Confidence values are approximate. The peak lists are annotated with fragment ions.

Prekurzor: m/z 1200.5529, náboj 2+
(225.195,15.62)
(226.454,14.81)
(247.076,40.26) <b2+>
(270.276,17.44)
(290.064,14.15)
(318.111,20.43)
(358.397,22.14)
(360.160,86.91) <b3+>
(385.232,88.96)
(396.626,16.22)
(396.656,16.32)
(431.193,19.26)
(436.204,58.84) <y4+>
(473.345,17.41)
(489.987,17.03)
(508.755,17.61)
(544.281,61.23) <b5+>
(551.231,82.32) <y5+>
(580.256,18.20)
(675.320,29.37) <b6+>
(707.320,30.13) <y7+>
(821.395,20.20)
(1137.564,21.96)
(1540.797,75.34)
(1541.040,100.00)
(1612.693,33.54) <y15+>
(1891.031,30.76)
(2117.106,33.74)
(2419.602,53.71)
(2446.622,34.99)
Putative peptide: DMLIAMLYQDAAELDGVN(deam)SSDK
Confidence in the match: highly likely, 90%
Modifications: deamidation on N18; Elemental formula: C101H162N24O39S2; Calculated mass: 2399.0872 Da; Precursor error: +1.7 ppm; Intensity explained: 38%; Backbone bonds with an ion: 8 of 21; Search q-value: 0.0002; Source protein: FTR1 family iron permease (FUT82_07540, A0A0B7H0Z9); Position in protein: 125-146; Order not fixed by the main ion series: D1-M2, I4-A5, Y8-D15, G16-V17, S19-K22

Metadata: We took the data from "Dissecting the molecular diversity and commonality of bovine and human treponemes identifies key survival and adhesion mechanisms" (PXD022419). Recorded for this sample: organism: Treponema phagedenis; material: cell pellet. Protease used: trypsin. Run on Q Exactive.